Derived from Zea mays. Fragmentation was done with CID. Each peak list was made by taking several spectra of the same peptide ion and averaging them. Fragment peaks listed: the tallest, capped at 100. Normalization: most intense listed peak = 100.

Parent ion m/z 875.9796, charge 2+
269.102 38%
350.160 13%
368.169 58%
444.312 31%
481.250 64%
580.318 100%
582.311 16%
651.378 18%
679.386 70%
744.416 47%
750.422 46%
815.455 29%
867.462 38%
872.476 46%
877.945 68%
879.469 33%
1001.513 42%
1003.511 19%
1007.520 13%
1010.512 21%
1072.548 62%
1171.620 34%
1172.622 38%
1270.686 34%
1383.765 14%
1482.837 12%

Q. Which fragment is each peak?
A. 444.312 (y4), 744.416 (y7 +GQD), 815.455 (y8 +A), 872.476 (y9 +G), 1001.513 (y10 +E), 1072.548 (y11 +A), 1171.620 (y12 +V), 1270.686 (y13 +V), 1383.765 (y14 +I), 1482.837 (y15 +V), 269.102 (b2 +HM), 368.169 (b3 +V), 481.250 (b4 +I), 580.318 (b5 +V), 679.386 (b6 +V), 750.422 (b7 +A), 879.469 (b8 +E), 1007.520 (b10 +GA), 350.160 (b3-H2O), 867.462 (precursor-NH3²⁺), 1172.622 (y12 iso1)

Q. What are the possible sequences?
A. HMVIVVAEGAGQDLIAK
Confidence: confident
Runners-up: none found

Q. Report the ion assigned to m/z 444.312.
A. Peak at m/z 444.312, assigned y4: the last 4 residues (LIAK), charge 1+.